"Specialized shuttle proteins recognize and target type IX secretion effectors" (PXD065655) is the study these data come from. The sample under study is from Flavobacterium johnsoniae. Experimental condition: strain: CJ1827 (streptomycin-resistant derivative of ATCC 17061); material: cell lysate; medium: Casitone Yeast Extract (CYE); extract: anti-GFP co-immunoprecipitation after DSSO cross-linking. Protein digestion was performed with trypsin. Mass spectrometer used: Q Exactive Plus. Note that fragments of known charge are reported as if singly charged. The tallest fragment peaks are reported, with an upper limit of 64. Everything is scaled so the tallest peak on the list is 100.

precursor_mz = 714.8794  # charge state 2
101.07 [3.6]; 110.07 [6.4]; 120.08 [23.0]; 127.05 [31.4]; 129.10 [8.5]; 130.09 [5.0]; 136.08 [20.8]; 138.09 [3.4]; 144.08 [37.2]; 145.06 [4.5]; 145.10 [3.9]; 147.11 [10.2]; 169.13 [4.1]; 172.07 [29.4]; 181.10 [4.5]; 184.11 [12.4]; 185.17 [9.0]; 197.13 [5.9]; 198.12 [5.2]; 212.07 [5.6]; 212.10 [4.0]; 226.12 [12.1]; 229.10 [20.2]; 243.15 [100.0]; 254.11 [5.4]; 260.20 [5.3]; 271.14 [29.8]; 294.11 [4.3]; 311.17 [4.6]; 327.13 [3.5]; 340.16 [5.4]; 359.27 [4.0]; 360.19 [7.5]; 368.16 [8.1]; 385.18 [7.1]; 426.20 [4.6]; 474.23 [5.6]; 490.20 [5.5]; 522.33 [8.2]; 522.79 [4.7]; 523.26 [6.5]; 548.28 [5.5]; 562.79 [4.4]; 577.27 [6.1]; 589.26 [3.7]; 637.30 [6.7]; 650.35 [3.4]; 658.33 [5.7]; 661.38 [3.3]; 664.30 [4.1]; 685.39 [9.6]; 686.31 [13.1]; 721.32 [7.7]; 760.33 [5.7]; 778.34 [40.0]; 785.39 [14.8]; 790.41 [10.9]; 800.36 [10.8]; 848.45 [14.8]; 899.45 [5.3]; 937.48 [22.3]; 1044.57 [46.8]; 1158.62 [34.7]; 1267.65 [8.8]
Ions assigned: 147.11 = y1+ +K, 260.20 = y2+ +I, 359.27 = y3+ +V, 522.33 = y4+ +Y, 685.39 = y5+ +Y, 848.45 = y6+ +Y, 1044.57 = y8+ +PV, 522.79 = y8++, 1158.62 = y9+ +N, 172.07 = b1+ +(+57.02)-N, 271.14 = b2+ +V, 385.18 = b3+ +N, 129.10 = y1-H2O+, 130.09 = y1-NH3+, 254.11 = b2-NH3+, 368.16 = b3-NH3+, 144.08 = a1+, 243.15 = a2+, 169.13 = internal-PV-CO, 184.11 = internal-NP-CO, 197.13 = internal-PV, 212.10 = internal-NP, 311.17 = internal-VNP, 327.13 = internal-YY, 360.19 = internal-PVY, 426.20 = internal-VYY, 474.23 = internal-NPVY, 490.20 = internal-YYY, 523.26 = internal-PVYY, 686.31 = internal-PVYYY, 785.39 = internal-PVYYYV, 136.08 = immonium Y
Match: (+57.02)-NVNPVYYYVIK [leaning, 80%]
Measured neutral mass: 1427.744 Da